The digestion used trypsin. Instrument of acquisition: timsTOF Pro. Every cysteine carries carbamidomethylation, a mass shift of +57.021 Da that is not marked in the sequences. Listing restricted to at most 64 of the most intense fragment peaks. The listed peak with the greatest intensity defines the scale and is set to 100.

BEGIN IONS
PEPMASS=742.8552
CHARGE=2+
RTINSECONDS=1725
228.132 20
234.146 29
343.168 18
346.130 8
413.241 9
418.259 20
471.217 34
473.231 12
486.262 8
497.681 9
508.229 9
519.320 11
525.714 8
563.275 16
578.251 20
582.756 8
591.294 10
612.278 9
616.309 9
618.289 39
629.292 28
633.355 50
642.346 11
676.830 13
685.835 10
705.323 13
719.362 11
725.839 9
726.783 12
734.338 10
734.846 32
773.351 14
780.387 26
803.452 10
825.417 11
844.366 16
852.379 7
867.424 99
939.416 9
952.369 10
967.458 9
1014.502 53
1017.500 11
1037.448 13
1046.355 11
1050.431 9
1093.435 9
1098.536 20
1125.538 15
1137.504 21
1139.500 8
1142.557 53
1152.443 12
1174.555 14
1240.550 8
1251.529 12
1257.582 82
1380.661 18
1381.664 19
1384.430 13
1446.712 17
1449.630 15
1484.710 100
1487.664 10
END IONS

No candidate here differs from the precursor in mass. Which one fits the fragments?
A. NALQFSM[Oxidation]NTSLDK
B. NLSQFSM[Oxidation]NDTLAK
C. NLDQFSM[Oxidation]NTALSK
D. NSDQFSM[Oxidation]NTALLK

NLDQFSM[Oxidation]NTALSK, candidate C. Matching b and y ions: 1 for A, 4 for B, 16 for C and 1 for D.

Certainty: 99%
Assignments:
234.15	y2
418.26	y4
519.32	y5
633.36	y6
780.39	y7
867.42	y8
1014.50	y9
1142.56	y10
1257.58	y11
629.29	y11++
685.84	y12++
228.13	b2
343.17	b3
471.22	b4
618.29	b5
705.32	b6
1125.54	y10-NH3
563.28	y10-NH3++
1240.55	y11-NH3
676.83	y12-H2O++
1050.43	b9-NH3
734.34	precursor-NH3++
1484.71	precursor